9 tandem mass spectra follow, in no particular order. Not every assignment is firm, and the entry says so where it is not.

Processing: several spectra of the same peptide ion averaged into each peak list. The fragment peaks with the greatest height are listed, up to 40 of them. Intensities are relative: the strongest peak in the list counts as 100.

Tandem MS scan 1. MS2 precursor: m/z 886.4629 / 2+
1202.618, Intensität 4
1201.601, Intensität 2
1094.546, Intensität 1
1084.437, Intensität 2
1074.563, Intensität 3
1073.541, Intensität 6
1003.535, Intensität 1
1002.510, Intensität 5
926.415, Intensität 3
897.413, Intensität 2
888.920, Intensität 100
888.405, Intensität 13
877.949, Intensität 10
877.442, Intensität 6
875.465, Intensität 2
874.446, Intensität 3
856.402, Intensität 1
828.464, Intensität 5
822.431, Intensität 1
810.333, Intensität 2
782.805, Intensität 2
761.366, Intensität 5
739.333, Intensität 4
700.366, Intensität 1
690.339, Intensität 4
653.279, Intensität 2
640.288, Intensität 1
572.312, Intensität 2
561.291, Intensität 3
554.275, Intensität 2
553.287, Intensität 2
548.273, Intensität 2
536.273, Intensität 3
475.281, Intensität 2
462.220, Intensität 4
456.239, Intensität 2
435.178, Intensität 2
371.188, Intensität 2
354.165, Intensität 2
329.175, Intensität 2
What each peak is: 462.220 [y4] | 561.291 [y5] | 690.339 [y6] | 761.366 [y7] | 874.446 [y8] | 1002.510 [y9] | 1073.541 [y10] | 1201.601 [y11] | 822.431 [y15 2+] | 371.188 [b3] | 354.165 [b3-NH3] | 553.287 [b5-H2O] | 554.275 [b5-NH3] | 877.442 [precursor-H2O 2+] | 877.949 [precursor-NH3 2+] | 329.175 [internal SLQ]
Best candidate: QIESLQAQLAEVSAER, probability 99%
Explained intensity: 27% | Bond coverage: 10 of 15

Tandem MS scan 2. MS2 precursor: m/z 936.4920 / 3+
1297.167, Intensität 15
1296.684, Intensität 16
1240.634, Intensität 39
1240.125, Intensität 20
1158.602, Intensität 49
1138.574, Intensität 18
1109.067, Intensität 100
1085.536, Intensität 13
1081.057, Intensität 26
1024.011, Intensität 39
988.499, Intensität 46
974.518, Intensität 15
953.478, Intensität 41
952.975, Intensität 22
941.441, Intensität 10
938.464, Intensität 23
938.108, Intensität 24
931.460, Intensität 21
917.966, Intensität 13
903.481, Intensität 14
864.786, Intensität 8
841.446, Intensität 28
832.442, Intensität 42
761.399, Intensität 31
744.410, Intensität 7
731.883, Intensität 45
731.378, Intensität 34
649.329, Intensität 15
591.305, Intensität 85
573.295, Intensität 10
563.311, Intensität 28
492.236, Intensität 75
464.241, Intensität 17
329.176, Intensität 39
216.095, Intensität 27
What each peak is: 731.378 [y13 2+] | 952.975 [y18 2+] | 988.499 [y19 2+] | 1024.011 [y20 2+] | 1109.067 [y22 2+] | 1158.602 [y23 2+] | 1240.125 [y24 2+] | 1296.684 [y25 2+] | 864.786 [y25 3+] | 216.095 [b2] | 329.176 [b3] | 492.236 [b4] | 591.305 [b5] | 761.399 [b7] | 832.442 [b8] | 903.481 [b9] | 974.518 [b10] | 573.295 [b5-H2O] | 1085.536 [b11-H2O] | 464.241 [a4] | 563.311 [a5] | 731.883 [y13 2+ iso1] | 953.478 [y18 2+ iso1] | 1240.634 [y24 2+ iso1] | 1297.167 [y25 2+ iso1]
Best candidate: SQLYVGLAAAESGVPDHAPPPVEVYLK, probability 90%
Explained intensity: 82% | Bond coverage: 9 of 26

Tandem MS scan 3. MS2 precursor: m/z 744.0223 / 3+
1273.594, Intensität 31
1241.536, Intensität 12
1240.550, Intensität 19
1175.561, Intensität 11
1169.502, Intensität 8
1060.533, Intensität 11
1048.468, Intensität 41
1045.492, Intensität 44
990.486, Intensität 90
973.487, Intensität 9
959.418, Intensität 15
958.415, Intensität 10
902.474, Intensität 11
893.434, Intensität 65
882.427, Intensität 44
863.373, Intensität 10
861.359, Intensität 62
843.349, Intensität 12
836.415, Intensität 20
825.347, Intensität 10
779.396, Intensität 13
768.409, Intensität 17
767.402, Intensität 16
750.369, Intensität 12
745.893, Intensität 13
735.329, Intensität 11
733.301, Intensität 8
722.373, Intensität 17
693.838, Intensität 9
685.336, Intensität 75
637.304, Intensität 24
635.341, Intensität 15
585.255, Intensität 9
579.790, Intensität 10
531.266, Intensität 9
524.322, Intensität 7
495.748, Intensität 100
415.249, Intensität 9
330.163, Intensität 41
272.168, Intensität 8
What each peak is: 272.168 [y2] | 635.341 [y5] | 722.373 [y6] | 779.396 [y7] | 836.415 [y8] | 893.434 [y9] | 990.486 [y10] | 495.748 [y10 2+] | 531.266 [y11 2+] | 1175.561 [y13] | 685.336 [y15 2+] | 733.301 [b8] | 861.359 [b10] | 958.415 [b11] | 1169.502 [b14] | 1240.550 [b15] | 843.349 [b10-H2O] | 1241.536 [b15 iso1]
Best candidate: SSSGPGPYGAPPGGAPGGGSSLYPR, probability 99%
Explained intensity: 58% | Bond coverage: 12 of 24

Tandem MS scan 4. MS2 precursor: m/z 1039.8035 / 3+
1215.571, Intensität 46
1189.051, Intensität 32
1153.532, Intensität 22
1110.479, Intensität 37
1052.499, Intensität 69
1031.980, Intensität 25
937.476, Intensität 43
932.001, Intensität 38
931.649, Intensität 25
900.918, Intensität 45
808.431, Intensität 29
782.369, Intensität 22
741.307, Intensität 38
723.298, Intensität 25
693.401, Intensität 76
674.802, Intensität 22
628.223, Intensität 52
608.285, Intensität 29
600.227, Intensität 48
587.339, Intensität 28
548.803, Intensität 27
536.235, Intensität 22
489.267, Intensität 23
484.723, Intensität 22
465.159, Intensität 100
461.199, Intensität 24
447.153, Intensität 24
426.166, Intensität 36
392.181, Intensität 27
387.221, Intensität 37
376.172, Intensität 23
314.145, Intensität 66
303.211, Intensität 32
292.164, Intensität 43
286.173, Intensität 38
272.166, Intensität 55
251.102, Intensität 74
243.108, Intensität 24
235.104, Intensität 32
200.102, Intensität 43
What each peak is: 303.211 [y2] | 693.401 [y5] | 808.431 [y6] | 937.476 [y7] | 1052.499 [y8] | 1215.571 [y9] | 608.285 [y9 2+] | 900.918 [y15 2+] | 1031.980 [y17 2+] | 1153.532 [y19 2+] | 1189.051 [y20 2+] | 465.159 [b4] | 628.223 [b5] | 741.307 [b6] | 447.153 [b4-H2O] | 723.298 [b6-H2O] | 600.227 [a5] | 200.102 [internal AQ] | 292.164 [internal YK] | 392.181 [internal DYL] | 426.166 [internal FDY] | 536.235 [internal YKED]
Best candidate: SDFDYLAQN(+0.98)VYKEDGGVYDEDYVQKR, probability 80%; else SDFDYLAQ(+0.98)NVYKEDGGVYDEDYVQKR, probability 10%

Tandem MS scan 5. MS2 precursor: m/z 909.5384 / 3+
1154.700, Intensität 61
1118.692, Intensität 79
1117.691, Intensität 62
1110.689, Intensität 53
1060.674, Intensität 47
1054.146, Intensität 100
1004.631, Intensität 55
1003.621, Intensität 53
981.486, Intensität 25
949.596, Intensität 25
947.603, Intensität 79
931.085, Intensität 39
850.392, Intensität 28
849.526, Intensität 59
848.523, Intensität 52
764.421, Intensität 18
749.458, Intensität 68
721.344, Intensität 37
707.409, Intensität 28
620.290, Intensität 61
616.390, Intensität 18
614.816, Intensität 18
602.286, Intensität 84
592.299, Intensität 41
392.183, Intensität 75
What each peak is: 749.458 [y6] | 848.523 [y7] | 947.603 [y8] | 1060.674 [y9] | 1117.691 [y10] | 1003.621 [y18 2+] | 1054.146 [y19 2+] | 1110.689 [y20 2+] | 620.290 [b7] | 721.344 [b8] | 981.486 [b10] | 602.286 [b7-H2O] | 850.392 [b9-H2O] | 592.299 [a7] | 1118.692 [y10 iso1]
Best candidate: TGGGFSITFLFVVGLLGIVVGYILKR, probability 90%
Explained intensity: 69% | Bond coverage: 9 of 25

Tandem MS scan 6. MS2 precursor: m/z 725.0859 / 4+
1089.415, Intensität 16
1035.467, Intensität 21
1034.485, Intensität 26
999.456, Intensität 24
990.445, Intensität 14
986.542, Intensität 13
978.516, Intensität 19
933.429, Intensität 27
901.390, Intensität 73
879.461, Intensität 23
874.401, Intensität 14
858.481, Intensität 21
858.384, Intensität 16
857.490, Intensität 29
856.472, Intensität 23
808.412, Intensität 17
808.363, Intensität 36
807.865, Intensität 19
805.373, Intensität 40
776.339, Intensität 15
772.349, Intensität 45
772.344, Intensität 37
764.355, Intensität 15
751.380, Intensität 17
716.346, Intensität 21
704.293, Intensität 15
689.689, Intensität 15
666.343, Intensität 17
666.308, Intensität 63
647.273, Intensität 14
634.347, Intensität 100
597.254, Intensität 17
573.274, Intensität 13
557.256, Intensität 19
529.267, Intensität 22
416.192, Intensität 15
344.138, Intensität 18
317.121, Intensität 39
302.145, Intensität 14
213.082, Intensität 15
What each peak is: 764.355 [y13 2+] | 807.865 [y14 2+] | 666.308 [y18 3+] | 557.256 [b5] | 772.349 [b8] | 901.390 [b9] | 990.445 [y18-NH3 2+] | 597.254 [b6-NH3] | 529.267 [a5] | 808.363 [y14 2+ iso1]
Best candidate: RPSSEGTGEPGVESFTVSAVEC(+57.02)DESKR, probability 60%

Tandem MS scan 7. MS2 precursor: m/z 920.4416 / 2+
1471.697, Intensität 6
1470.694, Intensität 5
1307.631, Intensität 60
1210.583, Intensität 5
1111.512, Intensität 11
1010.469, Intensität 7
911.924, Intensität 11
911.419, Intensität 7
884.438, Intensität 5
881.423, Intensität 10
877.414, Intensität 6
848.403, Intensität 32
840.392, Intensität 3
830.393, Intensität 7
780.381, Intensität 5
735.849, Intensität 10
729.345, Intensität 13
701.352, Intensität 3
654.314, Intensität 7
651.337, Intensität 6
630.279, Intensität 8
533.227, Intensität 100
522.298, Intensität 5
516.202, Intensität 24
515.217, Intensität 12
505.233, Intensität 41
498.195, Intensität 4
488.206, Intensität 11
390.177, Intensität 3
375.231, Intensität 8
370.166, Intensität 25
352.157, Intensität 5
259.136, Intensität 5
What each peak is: 375.231 [y3] | 522.298 [y4] | 651.337 [y5] | 780.381 [y6] | 881.423 [y7] | 1010.469 [y8] | 1111.512 [y9] | 1210.583 [y10] | 1307.631 [y11] | 654.314 [y11 2+] | 1470.694 [y12] | 735.849 [y12 2+] | 848.403 [y14 2+] | 370.166 [b4] | 533.227 [b5] | 630.279 [b6] | 729.345 [b7] | 830.393 [b8] | 352.157 [b4-H2O] | 515.217 [b5-H2O] | 516.202 [b5-NH3] | 505.233 [a5] | 701.352 [a7] | 911.419 [precursor-H2O 2+] | 911.924 [precursor-NH3 2+] | 1471.697 [y12 iso1]
Best candidate: SGPQYPVTETEEFSIR, probability 99%
Explained intensity: 92% | Bond coverage: 11 of 15

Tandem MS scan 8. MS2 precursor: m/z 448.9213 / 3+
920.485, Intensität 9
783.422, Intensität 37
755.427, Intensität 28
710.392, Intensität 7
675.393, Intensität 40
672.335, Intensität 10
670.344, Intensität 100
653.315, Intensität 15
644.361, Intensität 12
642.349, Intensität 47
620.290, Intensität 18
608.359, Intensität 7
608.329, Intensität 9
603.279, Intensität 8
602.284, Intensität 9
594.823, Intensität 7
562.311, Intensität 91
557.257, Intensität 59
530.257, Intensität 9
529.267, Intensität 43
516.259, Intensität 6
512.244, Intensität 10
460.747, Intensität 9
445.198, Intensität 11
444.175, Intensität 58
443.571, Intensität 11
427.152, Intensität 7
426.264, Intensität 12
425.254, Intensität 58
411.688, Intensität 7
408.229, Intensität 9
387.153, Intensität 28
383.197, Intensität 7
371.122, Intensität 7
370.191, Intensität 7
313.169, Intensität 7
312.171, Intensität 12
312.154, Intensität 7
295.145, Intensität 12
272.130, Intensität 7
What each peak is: 312.171 [y2] | 425.254 [y3] | 562.311 [y4] | 675.393 [y5] | 594.823 [y10 2+] | 272.130 [b2] | 387.153 [b3] | 444.175 [b4] | 557.257 [b5] | 670.344 [b6] | 783.422 [b7] | 920.485 [b8] | 460.747 [b8 2+] | 295.145 [y2-NH3] | 408.229 [y3-NH3] | 427.152 [b4-NH3] | 653.315 [b6-NH3] | 529.267 [a5] | 642.349 [a6] | 755.427 [a7] | 426.264 [y3 iso1]
Best candidate: RDN(+0.98)GLLLHIHR, probability 99%
Explained intensity: 80% | Bond coverage: 9 of 10

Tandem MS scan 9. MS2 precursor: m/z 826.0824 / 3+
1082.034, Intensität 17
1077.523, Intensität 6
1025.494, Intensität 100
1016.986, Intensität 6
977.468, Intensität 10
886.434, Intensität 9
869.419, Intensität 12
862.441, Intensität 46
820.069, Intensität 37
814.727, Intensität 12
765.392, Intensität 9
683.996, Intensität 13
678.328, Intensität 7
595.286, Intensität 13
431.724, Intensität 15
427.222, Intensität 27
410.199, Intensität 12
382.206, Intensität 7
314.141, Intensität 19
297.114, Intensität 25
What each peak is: 595.286 [y5] | 765.392 [y7] | 862.441 [y8] | 431.724 [y8 2+] | 1077.523 [y10] | 869.419 [y17 2+] | 1025.494 [y20 2+] | 1082.034 [y21 2+] | 314.141 [b3] | 427.222 [b4] | 886.434 [b8] | 1016.986 [y20-NH3 2+] | 297.114 [b3-NH3] | 410.199 [b4-NH3] | 820.069 [precursor-H2O 3+]
Best candidate: QGQLPSQFGSALGQSQPGLGPEHR, probability 90%
Explained intensity: 88% | Bond coverage: 8 of 23

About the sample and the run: Sample from Zea mays. Fragmentation used: CID.